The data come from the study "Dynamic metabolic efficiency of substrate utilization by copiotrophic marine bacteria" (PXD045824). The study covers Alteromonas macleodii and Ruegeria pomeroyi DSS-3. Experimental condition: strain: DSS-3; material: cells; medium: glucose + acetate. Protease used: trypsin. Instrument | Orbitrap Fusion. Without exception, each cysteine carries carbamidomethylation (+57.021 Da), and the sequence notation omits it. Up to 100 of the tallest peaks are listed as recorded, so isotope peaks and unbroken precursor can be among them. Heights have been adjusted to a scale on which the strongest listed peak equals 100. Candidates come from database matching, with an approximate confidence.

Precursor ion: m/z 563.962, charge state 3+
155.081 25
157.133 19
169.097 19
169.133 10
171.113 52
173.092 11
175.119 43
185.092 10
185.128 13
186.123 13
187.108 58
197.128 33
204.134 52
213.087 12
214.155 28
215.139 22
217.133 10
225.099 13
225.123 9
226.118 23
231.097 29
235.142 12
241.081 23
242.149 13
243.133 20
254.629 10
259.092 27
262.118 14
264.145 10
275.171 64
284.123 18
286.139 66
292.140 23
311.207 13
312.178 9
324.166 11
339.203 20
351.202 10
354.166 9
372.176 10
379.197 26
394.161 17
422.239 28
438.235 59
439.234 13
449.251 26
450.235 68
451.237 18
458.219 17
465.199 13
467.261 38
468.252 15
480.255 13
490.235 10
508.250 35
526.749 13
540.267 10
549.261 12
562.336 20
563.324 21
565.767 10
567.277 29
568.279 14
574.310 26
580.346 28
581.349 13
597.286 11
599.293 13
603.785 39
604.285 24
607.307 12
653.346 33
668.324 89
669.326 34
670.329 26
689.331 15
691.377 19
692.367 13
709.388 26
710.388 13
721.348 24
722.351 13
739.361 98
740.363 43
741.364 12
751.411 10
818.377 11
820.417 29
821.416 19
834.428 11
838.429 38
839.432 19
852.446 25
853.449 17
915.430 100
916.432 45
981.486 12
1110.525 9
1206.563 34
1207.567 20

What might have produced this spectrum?
QIGPALEELATEYAGK
Chance of being right: 0.99

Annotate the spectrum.
155.081 internal GP, 157.133 internal AL-CO, 169.097 internal PA, 173.092 internal AT, 185.128 internal AL, 186.123 y2-H2O+, 187.108 y2-NH3+, 204.134 y2+, 213.087 internal TE-H2O, 214.155 a2+, 215.139 internal LE-CO, 225.123 b2-NH3+, 226.118 internal GPA, 231.097 internal TE, 241.081 internal EE-H2O, 242.149 b2+, 243.133 internal LE, 259.092 internal EE, 275.171 y3+, 339.203 internal IGPA, 354.166 internal LEE-H2O, 372.176 internal LEE, 379.197 b4-NH3+, 394.161 internal TEY, 438.235 y4+, 439.234 y4+ iso1, 449.251 b5-H2O+, 450.235 b5-NH3+, 451.237 b5-NH3+ iso1, 465.199 internal ATEY, 467.261 b5+, 540.267 internal PALEE, 549.261 y5-H2O+, 562.336 b6-H2O+, 567.277 y5+, 568.279 y5+ iso1, 580.346 b6+, 581.349 b6+ iso1, 653.346 internal PALEEL, 668.324 y6+, 669.326 y6+ iso1, 670.329 y6+ iso2, 691.377 b7-H2O+, 692.367 b7-NH3+, 709.388 b7+, 710.388 b7+ iso1, 721.348 y7-H2O+, 722.351 y7-H2O+ iso1, 739.361 y7+, 740.363 y7+ iso1, 741.364 y7+ iso2, 820.417 b8-H2O+, 821.416 b8-H2O+ iso1, 834.428 y8-H2O+, 838.429 b8+, 839.432 b8+ iso1, 852.446 y8+, 853.449 y8+ iso1, 981.486 y9+, 1110.525 y10+
Looks chimeric with: GLDVPSVSHVFNFDVPGHPEDYVHR, 5+, precursor 564.68. Ions: 171.113 b2+, 175.119 y1+, 286.139 b3+, 312.178 y2+, 574.310 y4+, 689.331 y5+, 818.377 y6+, 915.430 y7+, 1206.563 y10+